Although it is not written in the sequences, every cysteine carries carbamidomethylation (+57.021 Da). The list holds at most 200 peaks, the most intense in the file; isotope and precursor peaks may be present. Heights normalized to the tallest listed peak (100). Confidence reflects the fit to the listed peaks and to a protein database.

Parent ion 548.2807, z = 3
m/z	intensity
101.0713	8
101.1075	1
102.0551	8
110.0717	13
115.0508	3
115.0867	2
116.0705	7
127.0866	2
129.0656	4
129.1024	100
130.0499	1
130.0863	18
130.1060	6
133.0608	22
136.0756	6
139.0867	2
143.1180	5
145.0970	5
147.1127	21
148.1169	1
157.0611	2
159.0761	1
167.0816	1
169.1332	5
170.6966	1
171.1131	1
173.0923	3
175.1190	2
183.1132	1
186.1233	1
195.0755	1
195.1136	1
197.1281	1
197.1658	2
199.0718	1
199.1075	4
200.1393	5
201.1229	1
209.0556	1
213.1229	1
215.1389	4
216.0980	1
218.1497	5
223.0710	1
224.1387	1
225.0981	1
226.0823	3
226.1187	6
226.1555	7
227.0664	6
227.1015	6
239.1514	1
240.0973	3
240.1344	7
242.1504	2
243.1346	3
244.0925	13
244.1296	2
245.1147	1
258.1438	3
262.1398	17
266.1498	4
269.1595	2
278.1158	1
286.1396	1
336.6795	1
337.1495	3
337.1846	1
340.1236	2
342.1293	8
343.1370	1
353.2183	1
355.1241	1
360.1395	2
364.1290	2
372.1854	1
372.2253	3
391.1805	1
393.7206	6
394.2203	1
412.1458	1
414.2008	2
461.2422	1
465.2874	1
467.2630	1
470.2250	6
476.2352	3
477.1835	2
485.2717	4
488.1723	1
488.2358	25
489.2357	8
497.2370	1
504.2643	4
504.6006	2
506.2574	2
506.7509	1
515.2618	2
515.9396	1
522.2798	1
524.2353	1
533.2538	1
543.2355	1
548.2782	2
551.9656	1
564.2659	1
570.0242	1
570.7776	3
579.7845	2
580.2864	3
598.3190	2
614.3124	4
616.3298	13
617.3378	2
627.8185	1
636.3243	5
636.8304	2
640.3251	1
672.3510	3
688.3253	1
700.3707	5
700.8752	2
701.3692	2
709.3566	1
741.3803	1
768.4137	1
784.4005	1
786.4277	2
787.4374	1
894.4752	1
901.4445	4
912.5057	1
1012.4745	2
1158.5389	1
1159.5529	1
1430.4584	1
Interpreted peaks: y1 +K (147.11), y2 +D (262.14), y3 +E (391.18), y4 +P (488.24), y5 +K (616.33), y7 +GI (786.43), y7^2+ (393.72), y9^2+ +QD (515.26), y10^2+ +E (579.78), y11^2+ +I (636.32), y12^2+ +K (700.37), b2 +DQ (244.09), b3 +K (372.19), b4 +I (485.27), b4^2+ (243.13), b5 +E (614.31), y1-18 (129.10), y1-17 (130.09), y2-18 (244.13), y2-17 (245.11), y4-18 (470.23), y5-18 (598.32), y7-18 (768.41), y9-18^2+ (506.26), y9-17^2+ (506.75), y10-18^2+ (570.78), y11-17^2+ (627.82), b2-18 (226.08), b2-17 (227.07), b4-18 (467.26), a2 (216.10), precursor^3+ (548.28), internal DGI (286.14), internal PED (342.13), internal QDGI (414.20), immonium Q (101.07), immonium K (101.11), immonium E (102.06), y1-18 M+1 (130.11), y1 M+1 (148.12), y7^2+ M+1 (394.22), y4 M+1 (489.24), y5 M+1 (617.34), y11^2+ M+1 (636.83), y12^2+ M+1 (700.88), y7 M+1 (787.44)
Sequence: DQKIEQDGIKPEDK
ID confidence: near certain, 99%
Modifications: none; Mass error: -0.4 ppm; Bonds covered: 10 of 13; Protein's organism: Homo sapiens

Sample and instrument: Organism: Homo sapiens. Sample conditions: run type: fraction series; material: post-mortem brain tissue; clinical group: dementia; fraction: ERLIC fraction 17. Precursors were fragmented using HCD.